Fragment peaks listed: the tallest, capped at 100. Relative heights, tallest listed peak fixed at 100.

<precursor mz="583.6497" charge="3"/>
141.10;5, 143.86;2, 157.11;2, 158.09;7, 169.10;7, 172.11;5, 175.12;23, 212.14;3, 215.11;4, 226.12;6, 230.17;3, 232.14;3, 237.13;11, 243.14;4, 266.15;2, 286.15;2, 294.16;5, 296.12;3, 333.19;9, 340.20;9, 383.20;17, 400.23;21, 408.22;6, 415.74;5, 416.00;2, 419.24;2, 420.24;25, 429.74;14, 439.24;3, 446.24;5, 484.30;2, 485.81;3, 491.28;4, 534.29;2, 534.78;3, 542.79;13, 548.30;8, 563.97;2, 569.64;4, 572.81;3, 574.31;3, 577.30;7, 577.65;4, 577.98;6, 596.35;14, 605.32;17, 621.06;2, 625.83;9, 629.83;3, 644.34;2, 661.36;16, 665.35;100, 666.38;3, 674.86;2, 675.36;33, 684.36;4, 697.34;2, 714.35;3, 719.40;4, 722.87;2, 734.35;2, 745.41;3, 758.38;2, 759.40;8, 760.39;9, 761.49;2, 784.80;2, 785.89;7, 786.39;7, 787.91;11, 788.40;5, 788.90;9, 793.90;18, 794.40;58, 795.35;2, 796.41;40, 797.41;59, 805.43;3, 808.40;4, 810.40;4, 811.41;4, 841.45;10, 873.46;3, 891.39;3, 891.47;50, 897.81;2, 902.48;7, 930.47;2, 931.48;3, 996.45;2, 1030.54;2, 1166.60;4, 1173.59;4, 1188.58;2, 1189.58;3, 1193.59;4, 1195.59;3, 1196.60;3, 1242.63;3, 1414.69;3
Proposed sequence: (tmtpro)-DAGGPRPES(-h2o)PVPAGR (90%)
PTMs: a TMTpro tag on the N-terminus and dehydration on S9
Chemical formula: C69[13C]7H122N22[15N]2O23
Explained intensity: 53%
Cleavages seen: 11 of 14
Ion assignments:
- 141.10: internal PA-CO
- 157.11: y1-H2O
- 158.09: y1-NH3
- 169.10: internal PA
- 175.12: y1
- 215.11: y2-NH3
- 226.12: internal PAG
- 232.14: y2
- 266.15: internal S(-h2o)PV
- 286.15: y3-NH3
- 296.12: internal PES(-h2o)
- 333.19: y7^2
- 383.20: y4-NH3
- 400.23: y4
- 420.24: b1
- 429.74: b6^2
- 446.24: y9^2
- 491.28: b2
- 542.79: b8^2
- 548.30: b3
- 572.81: y11^2
- 577.30: b9^2
- 577.65: precursor-H2O^3
- 577.98: precursor-NH3^3
- 596.35: y6
- 605.32: b4
- 625.83: b10^2
- 629.83: y13^2
- 665.35: y14^2
- 675.36: b11^2
- 684.36: b5-H2O
- 759.40: b13^2
- 787.91: b14^2
- 841.45: b6-NH3
- 873.46: y9-H2O
- 891.47: y9
- 1030.54: y10-NH3

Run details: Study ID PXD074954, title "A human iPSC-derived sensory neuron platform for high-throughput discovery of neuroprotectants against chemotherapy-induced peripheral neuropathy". The sample originates from Homo sapiens. The sample: run type: fraction series; extract: Fe-NTA phosphopeptide enrichment; fraction: 7. The digestion used trypsin. The measurements used Orbitrap Ascend as the mass spectrometer and HCD for fragmentation.